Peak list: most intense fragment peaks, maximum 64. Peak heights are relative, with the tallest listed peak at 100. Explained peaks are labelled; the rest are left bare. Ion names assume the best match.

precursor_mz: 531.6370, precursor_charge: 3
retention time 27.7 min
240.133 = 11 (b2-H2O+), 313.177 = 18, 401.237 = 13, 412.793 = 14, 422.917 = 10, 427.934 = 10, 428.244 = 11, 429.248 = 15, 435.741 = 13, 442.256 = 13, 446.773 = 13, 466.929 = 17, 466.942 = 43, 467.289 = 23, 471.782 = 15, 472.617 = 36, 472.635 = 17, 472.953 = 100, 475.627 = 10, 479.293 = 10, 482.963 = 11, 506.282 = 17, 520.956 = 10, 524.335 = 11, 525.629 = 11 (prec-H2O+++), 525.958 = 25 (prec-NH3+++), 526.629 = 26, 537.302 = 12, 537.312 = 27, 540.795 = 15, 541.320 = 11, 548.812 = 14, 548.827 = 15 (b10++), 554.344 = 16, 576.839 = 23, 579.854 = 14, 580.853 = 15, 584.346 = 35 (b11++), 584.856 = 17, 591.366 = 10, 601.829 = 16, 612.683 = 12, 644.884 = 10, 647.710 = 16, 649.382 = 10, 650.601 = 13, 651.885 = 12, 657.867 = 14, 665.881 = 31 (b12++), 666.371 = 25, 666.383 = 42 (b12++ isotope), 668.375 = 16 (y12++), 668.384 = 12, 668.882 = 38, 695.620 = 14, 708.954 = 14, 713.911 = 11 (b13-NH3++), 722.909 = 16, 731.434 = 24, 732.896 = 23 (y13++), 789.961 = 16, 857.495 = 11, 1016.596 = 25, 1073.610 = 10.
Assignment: KEGLEAARLKAYLM
Confidence in the match: 99%
Elemental formula: C71H121N19O20S; Error: +8.5 ppm; Explained intensity: 19%; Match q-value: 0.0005; Precursor neutral mass: 1591.889 Da; Residues whose order the peaks leave open: G3-K10, L13-M14

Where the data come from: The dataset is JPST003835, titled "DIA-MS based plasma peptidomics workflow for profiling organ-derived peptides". Taxonomy: Mus musculus. Digestion enzyme: none used. Analysis was carried out on timsTOF HT.